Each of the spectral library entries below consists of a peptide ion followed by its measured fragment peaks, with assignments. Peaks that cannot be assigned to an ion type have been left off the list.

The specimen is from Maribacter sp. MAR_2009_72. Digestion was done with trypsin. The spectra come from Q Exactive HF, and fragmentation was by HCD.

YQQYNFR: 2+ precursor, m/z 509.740
84.045(4) [Imm-Q-NH3],
101.071(6) [Imm-Q],
120.081(2) [Imm-F],
136.075(100) [Imm-Y],
175.119(7) [y1],
264.134(1) [a2],
274.120(1) [b2-H2O],
275.102(8) [b2-NH3],
292.128(15) [b2],
300.154(1) [y4²⁺],
305.161(3) [y2-NH3],
322.187(5) [y2],
402.178(2) [b3-H2O],
403.163(2) [b3-NH3],
419.203(16) [y3-NH3],
436.230(9) [y3],
582.268(2) [y4-NH3],
599.292(19) [y4],
710.328(6) [y5-NH3],
727.350(43) [y5],
838.381(11) [y6-NH3],
855.409(4) [y6]
Confidence: 0.99